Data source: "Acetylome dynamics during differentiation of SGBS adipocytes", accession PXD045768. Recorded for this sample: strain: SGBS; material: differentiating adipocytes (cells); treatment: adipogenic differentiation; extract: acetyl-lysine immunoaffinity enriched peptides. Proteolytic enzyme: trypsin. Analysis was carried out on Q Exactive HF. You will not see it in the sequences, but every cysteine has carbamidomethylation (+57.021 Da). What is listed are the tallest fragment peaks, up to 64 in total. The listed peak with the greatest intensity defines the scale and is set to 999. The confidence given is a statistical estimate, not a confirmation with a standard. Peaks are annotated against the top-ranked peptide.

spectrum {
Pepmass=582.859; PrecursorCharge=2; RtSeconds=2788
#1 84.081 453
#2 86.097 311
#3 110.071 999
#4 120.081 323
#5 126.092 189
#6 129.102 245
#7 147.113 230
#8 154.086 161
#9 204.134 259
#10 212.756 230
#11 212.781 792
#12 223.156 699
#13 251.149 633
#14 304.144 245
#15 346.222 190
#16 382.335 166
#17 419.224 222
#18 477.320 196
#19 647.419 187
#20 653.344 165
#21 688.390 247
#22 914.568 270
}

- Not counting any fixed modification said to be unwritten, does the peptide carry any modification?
  None.

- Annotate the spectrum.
  m/z 84.081: immonium K-NH3
m/z 86.097: immonium L/I
m/z 110.071: immonium H
m/z 129.102: y1-H2O
m/z 147.113: y1
m/z 204.134: y2
m/z 223.156: a2
m/z 251.149: b2
m/z 346.222: b3-H2O
m/z 419.224: y5
m/z 477.320: b4
m/z 647.419: b6
m/z 688.390: y8
m/z 914.568: y10

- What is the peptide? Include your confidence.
  HLLLIGVSGAGK - near certain

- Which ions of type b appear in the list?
  b2, b4 and b6.

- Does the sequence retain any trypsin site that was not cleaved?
  No missed cleavages.

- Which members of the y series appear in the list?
  y1, y2, y5, y8 and y10.

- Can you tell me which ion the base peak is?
  Assignment for m/z 110.071: immonium H, i.e. the immonium ion of histidine.